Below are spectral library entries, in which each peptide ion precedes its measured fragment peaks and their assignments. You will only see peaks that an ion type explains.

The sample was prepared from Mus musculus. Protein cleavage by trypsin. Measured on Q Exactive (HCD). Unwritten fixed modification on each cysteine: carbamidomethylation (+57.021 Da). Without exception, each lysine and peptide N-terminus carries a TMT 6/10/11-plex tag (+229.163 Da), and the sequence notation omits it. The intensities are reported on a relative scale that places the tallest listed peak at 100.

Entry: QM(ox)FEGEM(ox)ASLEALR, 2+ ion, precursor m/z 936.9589
158.092[12.1] "y1-NH3"
175.119[60.7] "y1"
230.170[100.0] "tag ion"
271.176[9.3] "y2-NH3"
330.234[57.1] "a1"
358.229[82.3] "b1"
359.241[42.2] "y3"
441.266[32.3] "b2-CH4SO"
505.265[8.3] "b2"
588.334[16.0] "b3-CH4SO"
601.367[9.5] "y5"
688.399[7.8] "y6"
717.377[27.8] "b4-CH4SO"
759.436[12.6] "y7"
774.398[8.9] "b5-CH4SO"
781.375[10.3] "b4"
842.473[22.2] "y8-CH4SO"
903.441[24.4] "b6-CH4SO"
904.956[26.0] "p-CH4SO++"
967.443[7.8] "b6"
1028.538[26.0] "y10-CH4SO"
1304.646[13.0] "y12-CH4SO"
Est. probability: 99%